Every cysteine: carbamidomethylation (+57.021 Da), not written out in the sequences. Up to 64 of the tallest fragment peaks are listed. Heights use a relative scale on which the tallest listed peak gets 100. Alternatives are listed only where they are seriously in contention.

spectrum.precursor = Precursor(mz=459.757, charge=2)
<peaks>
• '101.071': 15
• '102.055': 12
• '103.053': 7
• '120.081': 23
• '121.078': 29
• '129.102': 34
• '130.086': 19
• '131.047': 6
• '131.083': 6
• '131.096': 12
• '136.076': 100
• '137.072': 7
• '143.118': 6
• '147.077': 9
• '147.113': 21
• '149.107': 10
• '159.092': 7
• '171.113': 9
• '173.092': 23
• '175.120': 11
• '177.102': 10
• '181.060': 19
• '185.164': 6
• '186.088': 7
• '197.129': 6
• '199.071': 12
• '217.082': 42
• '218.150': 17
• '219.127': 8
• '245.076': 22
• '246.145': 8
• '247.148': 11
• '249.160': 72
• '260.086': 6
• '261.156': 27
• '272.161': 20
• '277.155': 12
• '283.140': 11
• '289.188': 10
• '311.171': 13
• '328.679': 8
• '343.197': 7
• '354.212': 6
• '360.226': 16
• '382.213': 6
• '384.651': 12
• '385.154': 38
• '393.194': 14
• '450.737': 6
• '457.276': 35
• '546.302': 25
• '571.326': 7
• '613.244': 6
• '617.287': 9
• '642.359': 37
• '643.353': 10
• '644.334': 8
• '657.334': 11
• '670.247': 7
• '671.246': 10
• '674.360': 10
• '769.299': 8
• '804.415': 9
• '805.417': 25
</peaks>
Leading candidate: LYANPVNK
Confidence: 0.99
Molecular formula: C42H67N11O12; Matched intensity: 42%; Cleavages seen: 7 of 7; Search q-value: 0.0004; Protein match: EF1Bgamma class glutathione S-transferase (EF1Bgamma4, A9T682); Location: 6-13; Precursor neutral mass: 917.499 Da
Annotation:
147.113,y1
261.156,y2
360.226,y3
457.276,y4
571.326,y5
642.359,y6
805.417,y7
277.155,b2
129.102,y1-H2O
130.086,y1-NH3
343.197,y3-NH3
249.160,a2
283.140,int(ANP)
311.171,int(NPV)
136.076,imm Y

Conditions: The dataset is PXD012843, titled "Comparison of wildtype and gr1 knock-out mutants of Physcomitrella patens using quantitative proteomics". Species: Physcomitrium patens. Sample conditions: material: protonema; treatment: high light; time: 1 h; mixed genotypes: wild type background (plastid roGFP2 sensor line) and gr1 knockout. Protease for the digest: trypsin. Instrument: Q Exactive, HCD.